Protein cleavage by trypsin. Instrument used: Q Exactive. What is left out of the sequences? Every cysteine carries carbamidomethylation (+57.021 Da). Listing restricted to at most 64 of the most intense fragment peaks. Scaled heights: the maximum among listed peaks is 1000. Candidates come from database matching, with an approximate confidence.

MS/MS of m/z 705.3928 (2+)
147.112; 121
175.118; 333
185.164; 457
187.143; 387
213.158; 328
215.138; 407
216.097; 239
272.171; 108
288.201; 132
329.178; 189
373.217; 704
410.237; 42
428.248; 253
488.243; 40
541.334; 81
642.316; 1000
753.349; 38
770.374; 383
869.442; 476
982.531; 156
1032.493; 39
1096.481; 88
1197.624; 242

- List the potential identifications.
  {"IVSQLVQPGDTPR": "99%"}

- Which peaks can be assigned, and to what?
  y6 (642.316) | y3 (373.217) | y8 (869.442) | a2 (185.164) | y7 (770.374) | y1 (175.118) | b2 (213.158) | b4 (428.248) | y11 (1197.624) | internal SQ (216.097) | internal SQL (329.178) | y9 (982.531) | y2 (272.171) | b5 (541.334) | b4-H2O (410.237) | y4 (488.243) | y7-NH3 (753.349)